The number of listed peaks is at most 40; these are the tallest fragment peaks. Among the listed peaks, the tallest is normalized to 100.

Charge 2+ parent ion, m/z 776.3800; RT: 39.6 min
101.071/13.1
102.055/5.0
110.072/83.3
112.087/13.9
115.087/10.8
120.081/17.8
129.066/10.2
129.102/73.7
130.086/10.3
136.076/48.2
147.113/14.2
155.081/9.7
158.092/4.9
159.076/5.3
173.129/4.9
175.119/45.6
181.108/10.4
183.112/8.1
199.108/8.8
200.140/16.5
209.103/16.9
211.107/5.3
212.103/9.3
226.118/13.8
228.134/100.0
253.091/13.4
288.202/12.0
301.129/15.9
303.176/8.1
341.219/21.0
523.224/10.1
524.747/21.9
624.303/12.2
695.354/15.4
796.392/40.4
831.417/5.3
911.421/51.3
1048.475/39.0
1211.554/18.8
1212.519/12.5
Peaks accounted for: y1 +R at 175.119 | y5 at 624.303 | y6 +A at 695.354 | y7 +T at 796.392 | y8 +N[+0.9840] at 911.421 | y9 +H at 1048.475 | y9^2 at 524.747 | y10 +Y at 1211.554 | b2 +IN at 228.134 | b3 +I at 341.219 | y1-NH3 at 158.092 | b2-NH3 at 211.107 | a2 at 200.140 | AS internal at 159.076 | HN[+0.9840] internal at 253.091 | YH internal at 301.129 | imm(H) at 110.072 | imm(R-NH3) at 112.087 | imm(F) at 120.081 | imm(Y) at 136.076
Candidate: INIYHN[+0.9840]TASNTFR (confidence 99%)
Modified residues: deamidation on N6; Mass error: -1.5 ppm; Backbone bonds with an ion: 8 of 12; Protein: Ena/VASP-like protein (EVL, Q9UI08); Protein positions: 36-48; Organism: Homo sapiens

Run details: The sample was prepared from Homo sapiens. Sample conditions: material: peripheral blood mononuclear cells; treatment: inflammatory stimulation plus dexamethasone; extract: nuclear proteins; method: Q Exactive LC-MS/MS. Protease for the digest: trypsin. Fragmentation type: HCD.